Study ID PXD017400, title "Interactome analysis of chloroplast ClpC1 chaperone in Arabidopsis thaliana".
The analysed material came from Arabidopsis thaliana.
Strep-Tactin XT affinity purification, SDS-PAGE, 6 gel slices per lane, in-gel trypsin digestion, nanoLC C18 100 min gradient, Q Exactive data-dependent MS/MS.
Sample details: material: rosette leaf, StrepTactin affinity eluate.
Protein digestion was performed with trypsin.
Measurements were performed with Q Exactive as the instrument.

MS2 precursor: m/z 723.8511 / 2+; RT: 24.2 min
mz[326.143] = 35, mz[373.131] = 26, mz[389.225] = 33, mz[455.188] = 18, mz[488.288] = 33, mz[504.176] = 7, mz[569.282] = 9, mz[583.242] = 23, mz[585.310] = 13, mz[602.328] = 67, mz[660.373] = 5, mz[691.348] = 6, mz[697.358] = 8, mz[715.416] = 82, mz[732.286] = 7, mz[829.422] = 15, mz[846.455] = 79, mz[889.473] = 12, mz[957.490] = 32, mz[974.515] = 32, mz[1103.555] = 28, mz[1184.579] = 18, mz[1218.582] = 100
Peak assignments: 488.288 y4 | 602.328 y5 +N | 715.416 y6 +I | 846.455 y7 +M | 974.515 y8 +Q | 1103.555 y9 +E | 1218.582 y10 +D | 732.286 b6 | 829.422 y7-NH3 | 957.490 y8-NH3 | 583.242 b5-H2O | 504.176 int(DEQM)
Leading candidate: EVDEQMINVQNK
Certainty: 50%
Next best: EVDEQMLNVQNK, 50%
Observed mass: 1445.688 Da